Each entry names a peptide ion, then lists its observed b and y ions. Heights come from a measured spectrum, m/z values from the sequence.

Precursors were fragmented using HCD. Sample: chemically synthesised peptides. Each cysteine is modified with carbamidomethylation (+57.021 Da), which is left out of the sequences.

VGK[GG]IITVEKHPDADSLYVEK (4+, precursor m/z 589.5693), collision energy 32
  147.113: 57 = y1
  157.097: 16 = b2
  276.155: 29 = y2
  375.224: 38 = y3
  399.235: 53 = b3
  512.319: 73 = b4
  538.287: 62 = y4
  568.777: 58 = y10 2+
  577.625: 19 = y15 3+
  625.403: 30 = b5
  637.307: 39 = y11 2+
  651.371: 14 = y5
  733.727: 23 = y18 3+
  738.403: 46 = y6
  765.875: 49 = y13 2+
  815.410: 72 = y14 2+
  852.949: 20 = b15 2+
  853.430: 36 = y7
  865.933: 100 = y15 2+
  922.475: 49 = y16 2+
  924.467: 31 = y8
  979.017: 29 = y17 2+
  1039.494: 19 = y9
  1136.547: 75 = y10
  1273.606: 27 = y11

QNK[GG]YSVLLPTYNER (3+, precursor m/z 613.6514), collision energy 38
  175.119: 11 = y1
  243.109: 2 = b2
  304.162: 2 = y2
  390.188: 16 = y6 2+
  418.204: 5 = y3
  485.247: 3 = b3
  581.268: 16 = y4
  682.315: 29 = y5
  735.342: 4 = b5
  779.368: 100 = y6
  834.410: 4 = b6
  892.452: 9 = y7
  947.495: 2 = b7
  1005.536: 3 = y8

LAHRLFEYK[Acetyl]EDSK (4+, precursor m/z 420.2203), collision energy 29
  147.113: 35 = y1
  185.128: 17 = b2
  234.145: 100 = y2
  296.190: 3 = b5 2+
  322.187: 3 = b3
  349.172: 36 = y3
  369.724: 21 = b6 2+
  434.245: 56 = b7 2+
  478.214: 51 = y4
  478.288: 8 = b4
  498.584: 3 = y11 3+
  515.777: 40 = b8 2+
  591.373: 8 = b5
  600.830: 3 = b9 2+
  648.320: 5 = y5
  738.441: 12 = b6
  867.484: 51 = b7
  1030.547: 3 = b8

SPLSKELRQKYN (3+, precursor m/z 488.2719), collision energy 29
  133.061: 17 = y1
  185.092: 30 = b2
  296.124: 9 = y2
  298.176: 9 = b3
  411.235: 35 = y6 2+
  475.756: 4 = y7 2+
  539.804: 17 = y8 2+
  583.320: 96 = y9 2+
  639.862: 100 = y10 2+
  642.346: 9 = b6
  665.878: 9 = b11 2+
  688.388: 17 = y11 2+

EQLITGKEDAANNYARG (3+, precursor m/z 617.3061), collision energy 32
  232.140: 4 = y2
  258.108: 47 = b2
  303.178: 22 = y3
  371.193: 18 = b3
  466.241: 23 = y4
  580.284: 31 = y5
  604.786: 21 = y11 2+
  633.297: 37 = y12 2+
  683.821: 100 = y13 2+
  694.327: 49 = y6
  740.363: 47 = y14 2+
  765.364: 30 = y7
  796.905: 39 = y15 2+
  836.401: 26 = y8
  951.428: 29 = y9
  1080.470: 36 = y10
  1265.587: 6 = y12
  1366.635: 7 = y13

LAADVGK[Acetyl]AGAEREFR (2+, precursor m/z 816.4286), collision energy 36
  175.119: 24 = y1
  185.128: 26 = b2
  256.166: 5 = b3
  322.187: 36 = y2
  371.193: 17 = b4
  470.261: 3 = b5
  553.291: 3 = y9 2+
  581.802: 4 = y10 2+
  607.331: 4 = y4
  631.336: 100 = y11 2+
  688.849: 5 = y12 2+
  724.368: 9 = y13 2+
  759.887: 3 = y14 2+
  807.411: 3 = y6
  864.432: 3 = y7
  935.469: 4 = y8
  1162.596: 5 = y10
  1310.670: 11 = b13

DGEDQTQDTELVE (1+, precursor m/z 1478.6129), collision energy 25
  302.098: 4 = b3
  417.125: 6 = b4
  545.184: 16 = b5
  646.231: 23 = b6
  774.290: 34 = b7
  833.389: 11 = y7
  889.317: 41 = b8
  934.436: 5 = y8
  990.365: 39 = b9
  1119.407: 74 = b10
  1232.491: 100 = b11
  1331.560: 55 = b12

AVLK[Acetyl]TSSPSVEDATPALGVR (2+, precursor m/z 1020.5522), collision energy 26
  171.113: 4 = b2
  175.119: 4 = y1
  284.197: 16 = b3
  331.209: 10 = y3
  444.293: 3 = y4
  454.302: 15 = b4
  555.350: 12 = b5
  612.383: 33 = y6
  642.382: 3 = b6
  656.349: 3 = y13 2+
  713.430: 7 = y7
  729.414: 7 = b7
  784.468: 8 = y8
  793.905: 2 = y16 2+
  878.957: 9 = y17 2+
  899.495: 8 = y9
  935.499: 8 = y18 2+
  1028.537: 18 = y10
  1127.605: 4 = y11
  1214.638: 6 = y12
  1311.690: 100 = y13
  1398.722: 26 = y14
  1428.722: 3 = b14
  1485.754: 32 = y15
  1586.802: 31 = y16
  1756.908: 2 = y17

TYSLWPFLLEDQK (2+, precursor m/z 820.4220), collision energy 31
  265.118: 14 = b2
  352.150: 12 = b3
  390.198: 3 = y3
  465.234: 5 = b4
  519.241: 7 = y4
  632.325: 9 = y5
  651.314: 7 = b5
  745.409: 6 = y6
  892.477: 4 = y7
  989.530: 100 = y8
  1175.609: 27 = y9
  1375.726: 9 = y11

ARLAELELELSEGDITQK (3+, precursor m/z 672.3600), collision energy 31
  147.113: 7 = y1
  275.171: 9 = y2
  376.219: 34 = y3
  392.222: 11 = b7 2+
  412.267: 2 = b4
  448.764: 11 = b8 2+
  489.303: 16 = y4
  513.285: 11 = b9 2+
  541.309: 17 = b5
  604.330: 7 = y5
  613.343: 2 = b11 2+
  654.393: 23 = b6
  661.352: 50 = y6
  783.436: 100 = b7
  790.394: 33 = y7
  877.426: 89 = y8
  896.520: 45 = b8
  990.510: 30 = y9
  1025.563: 86 = b9
  1119.553: 9 = y10
  1138.647: 10 = b10
  1225.679: 2 = b11

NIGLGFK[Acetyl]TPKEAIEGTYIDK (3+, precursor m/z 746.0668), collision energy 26
  147.113: 3 = y1
  228.134: 16 = b2
  262.140: 3 = y2
  285.156: 9 = b3
  375.224: 1 = y3
  538.287: 2 = y4
  682.359: 3 = y12 2+
  696.356: 3 = y6
  732.883: 3 = y13 2+
  817.935: 5 = y14 2+
  825.399: 3 = y7
  891.470: 6 = y15 2+
  919.980: 33 = y16 2+
  938.483: 1 = y8
  976.522: 12 = y17 2+
  1005.033: 100 = y18 2+
  1009.520: 1 = y9
  1363.710: 6 = y12
  1464.758: 3 = y13
  1634.864: 1 = y14